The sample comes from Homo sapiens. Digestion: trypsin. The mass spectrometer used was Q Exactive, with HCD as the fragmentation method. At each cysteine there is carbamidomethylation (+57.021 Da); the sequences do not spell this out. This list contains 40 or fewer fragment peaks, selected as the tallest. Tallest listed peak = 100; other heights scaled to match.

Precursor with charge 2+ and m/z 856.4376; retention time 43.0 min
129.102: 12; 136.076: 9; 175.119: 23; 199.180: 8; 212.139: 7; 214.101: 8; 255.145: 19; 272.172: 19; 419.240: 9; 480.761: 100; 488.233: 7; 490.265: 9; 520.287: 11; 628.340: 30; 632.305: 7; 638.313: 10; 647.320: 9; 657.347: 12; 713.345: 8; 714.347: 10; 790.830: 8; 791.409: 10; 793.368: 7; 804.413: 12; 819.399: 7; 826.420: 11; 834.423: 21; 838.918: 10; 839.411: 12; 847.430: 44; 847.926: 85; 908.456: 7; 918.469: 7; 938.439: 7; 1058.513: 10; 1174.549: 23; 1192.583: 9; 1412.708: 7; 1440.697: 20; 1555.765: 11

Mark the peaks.
ion	m/z
y1	175.119
y2-NH3	255.145
y2	272.172
y3	419.240
y7++	480.761
y4	520.287
b11-H2O++	638.313
b11++	647.320
y5	657.347
y6	804.413
p-H2O++	847.430
p-NH3++	847.926
b8	908.456
y8-NH3	1058.513
b10	1192.583
y11-H2O	1412.708
b12	1440.697

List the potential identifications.
[Gln->pyro-Glu]-QVAQNLDRFHTFPR, 99%

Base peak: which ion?
Ion y7++ is the peak at m/z 480.761: the last 7 residues (RFHTFPR), charge 2+.